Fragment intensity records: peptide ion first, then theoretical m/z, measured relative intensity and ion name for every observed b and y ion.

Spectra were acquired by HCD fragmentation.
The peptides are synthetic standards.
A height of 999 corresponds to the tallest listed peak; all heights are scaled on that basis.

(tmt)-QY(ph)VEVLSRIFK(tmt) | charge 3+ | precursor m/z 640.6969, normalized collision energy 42
120.08[270] [Imm-F]
358.23[460] [b1]
376.28[999] [y1]
396.77[80] [y4 2+]
440.28[160] [y5 2+]
496.83[270] [y6 2+]
523.34[899] [y2]
546.36[440] [y7 2+]
601.26[390] [b2]
610.88[50] [y8 2+]
636.43[629] [y3]
642.83[150] [b8 2+]
660.42[160] [y9 2+]
700.33[300] [b3]
772.91[110] [b10 2+]
829.37[939] [b4]
879.56[70] [y5]
928.44[440] [b5]

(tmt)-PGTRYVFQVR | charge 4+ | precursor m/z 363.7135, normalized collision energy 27
175.12[30] [y1]
274.19[20] [y2]
402.25[30] [y3]
402.73[10] [b5 2+]
452.27[999] [b6 2+]
525.80[10] [b7 2+]
549.31[40] [y4]

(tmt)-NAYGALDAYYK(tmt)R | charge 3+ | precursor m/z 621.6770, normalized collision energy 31
175.12[91] [y1]
344.21[57] [b1]
348.22[11] [y3 2+]
415.25[68] [b2]
429.76[11] [y4 2+]
465.27[999] [y5 2+]
522.79[23] [y6 2+]
578.31[57] [b3]
579.33[23] [y7 2+]
614.85[23] [y8 2+]
635.34[79] [b4]
643.36[57] [y9 2+]
695.44[23] [y3]
706.37[193] [b5]
724.89[79] [y10 2+]
760.41[125] [y11 2+]
819.46[45] [b6]
844.96[159] [b11 2+]
858.50[23] [y4]
929.54[45] [y5]
934.48[534] [b7]
1005.52[57] [b8]
1044.57[34] [y6]
1157.65[11] [y7]
1168.58[23] [b9]
1228.69[23] [y8]
1285.71[34] [y9]

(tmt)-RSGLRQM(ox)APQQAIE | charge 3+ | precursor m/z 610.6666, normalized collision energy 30
148.06[241] [y1]
261.14[276] [y2]
332.18[17] [y3]
537.81[17] [b7 2+]
573.32[52] [b8 2+]
594.30[34] [y10 2+]
685.35[17] [y6]
685.88[189] [b10 2+]
749.91[327] [b11 2+]
785.43[999] [b12 2+]
841.97[138] [b13 2+]

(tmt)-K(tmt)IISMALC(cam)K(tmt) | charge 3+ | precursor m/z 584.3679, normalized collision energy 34
268.66[90] [y2 2+]
294.22[180] [b1 2+]
325.20[50] [y3 2+]
350.76[480] [b2 2+]
376.28[549] [y1]
407.30[799] [b3 2+]
450.82[529] [b4 2+]
516.34[619] [b5 2+]
536.31[629] [y2]
551.86[999] [b6 2+]
587.43[50] [b1]
649.39[330] [y3]
688.41[110] [b8 2+]
700.51[30] [b2]
720.43[230] [y4]
813.60[20] [b3]
851.47[70] [y5]
900.63[30] [b4]
938.50[200] [y6]
1031.67[20] [b5]
1051.58[50] [y7]
1102.71[30] [b6]
1164.67[30] [y8]

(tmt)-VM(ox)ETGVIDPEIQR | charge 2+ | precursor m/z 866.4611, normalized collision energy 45
175.12[330] [y1]
303.18[70] [y2]
329.24[200] [b1]
416.26[190] [y3]
476.27[10] [b2]
485.27[10] [y8 2+]
545.30[20] [y4]
642.36[999] [y5]
706.36[10] [b4]
763.39[30] [b5]
862.45[20] [b6]
1026.56[80] [y9]

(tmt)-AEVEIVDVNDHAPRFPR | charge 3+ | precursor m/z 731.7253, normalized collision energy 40
175.12[270] [y1]
272.17[140] [y2]
301.21[180] [b1]
336.70[100] [y5 2+]
372.22[70] [y6 2+]
419.24[100] [y3]
430.25[400] [b2]
440.75[999] [y7 2+]
498.26[40] [y8 2+]
529.32[250] [b3]
555.28[30] [y9 2+]
604.82[300] [y10 2+]
658.36[919] [b4]
662.33[20] [y11 2+]
672.39[180] [y5]
711.87[50] [y12 2+]
725.87[30] [b11 2+]
743.43[130] [y6]
768.41[40] [y13 2+]
771.45[450] [b5]
832.93[20] [y14 2+]
870.51[140] [b6]
880.49[180] [y7]
882.46[50] [y15 2+]
946.98[30] [y16 2+]
985.54[480] [b7]
1010.03[60] [b16 2+]
1084.61[50] [b8]
1109.56[30] [y9]
1198.65[30] [b9]
1208.63[30] [y10]
1313.68[110] [b10]
1323.66[20] [y11]
1422.72[20] [y12]

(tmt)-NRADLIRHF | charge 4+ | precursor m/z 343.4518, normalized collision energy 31
166.09[190] [y1]
250.66[60] [b2 2+]
286.67[10] [y4 2+]
303.15[60] [y2]
343.69[999] [b4 2+]
356.89[230] [b7 3+]
400.23[120] [b5 2+]
456.78[130] [b6 2+]
459.25[120] [y3]
534.83[140] [b7 2+]
572.33[80] [y4]
685.41[20] [y5]
686.38[70] [b4]
799.46[50] [b5]
800.44[20] [y6]
912.55[50] [b6]

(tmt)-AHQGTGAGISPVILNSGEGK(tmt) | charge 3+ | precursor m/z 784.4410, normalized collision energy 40
283.67[80] [b3 2+]
301.21[340] [b1]
312.18[130] [b4 2+]
353.70[140] [y5 2+]
362.70[90] [b5 2+]
376.28[669] [y1]
391.21[420] [b6 2+]
426.73[430] [b7 2+]
433.30[639] [y2]
438.27[410] [b2]
455.24[999] [b8 2+]
511.78[150] [b9 2+]
555.30[290] [b10 2+]
562.34[140] [y3]
566.32[250] [b3]
603.83[250] [b11 2+]
619.36[350] [y4]
623.35[110] [b4]
653.36[40] [b12 2+]
706.39[410] [y5]
724.39[140] [b5]
781.42[120] [b6]
820.44[450] [y6]
852.45[280] [b7]
909.47[509] [b8]
933.52[240] [y7]
1022.56[190] [b9]
1046.60[70] [y8]
1109.59[130] [b10]
1242.73[40] [y10]